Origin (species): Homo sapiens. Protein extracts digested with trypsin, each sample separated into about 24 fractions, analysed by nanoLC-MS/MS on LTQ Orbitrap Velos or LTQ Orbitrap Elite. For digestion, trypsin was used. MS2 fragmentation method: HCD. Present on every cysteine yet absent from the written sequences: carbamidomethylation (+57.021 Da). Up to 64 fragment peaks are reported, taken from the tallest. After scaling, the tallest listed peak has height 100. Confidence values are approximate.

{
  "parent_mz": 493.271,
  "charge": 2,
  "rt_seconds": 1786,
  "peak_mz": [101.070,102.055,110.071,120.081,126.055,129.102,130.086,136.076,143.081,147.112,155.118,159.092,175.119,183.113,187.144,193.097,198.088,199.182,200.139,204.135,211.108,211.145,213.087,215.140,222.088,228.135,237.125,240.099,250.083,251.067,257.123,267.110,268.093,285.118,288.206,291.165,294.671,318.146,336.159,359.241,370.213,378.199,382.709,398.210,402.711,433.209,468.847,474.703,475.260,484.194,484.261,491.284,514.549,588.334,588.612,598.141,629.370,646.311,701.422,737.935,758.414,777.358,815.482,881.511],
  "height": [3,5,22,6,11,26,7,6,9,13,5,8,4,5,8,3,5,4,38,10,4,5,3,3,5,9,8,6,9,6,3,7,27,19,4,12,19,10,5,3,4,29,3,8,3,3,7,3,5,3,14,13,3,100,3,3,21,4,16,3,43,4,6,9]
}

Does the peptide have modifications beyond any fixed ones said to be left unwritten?
Yes, this peptide has acetylation on the N-terminus.

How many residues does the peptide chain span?
Residues: 9.

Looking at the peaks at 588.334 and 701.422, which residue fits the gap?
Gap of 113.088 observed, consistent with residue mass 113.084 for leucine or isoleucine (L/I).

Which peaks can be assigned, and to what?
147.112 [y(1)] | 204.135 [y(2)] | 291.165 [y(3)] | 378.199 [y(4)] | 491.284 [y(5)] | 588.334 [y(6)] | 294.671 [y(6)++] | 701.422 [y(7)] | 285.118 [b(2)] | 398.210 [b(3)] | 129.102 [y(1)-H2O] | 130.086 [y(1)-NH3] | 267.110 [b(2)-H2O] | 268.093 [b(2)-NH3] | 143.081 [a(1)] | 257.123 [a(2)] | 370.213 [a(3)] | 484.261 [precursor-H2O++] | 200.139 [internal NL-CO] | 211.145 [internal LP] | 228.135 [internal NL] | 101.070 [imm(Q)]

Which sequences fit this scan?
(+42.01)-QNLPLSSGK (confidence 99%)

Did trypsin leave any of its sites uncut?
Missed sites: 0.

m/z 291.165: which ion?
What appears at m/z 291.165 is y(3), namely the last 3 residues (SGK), charge 1+.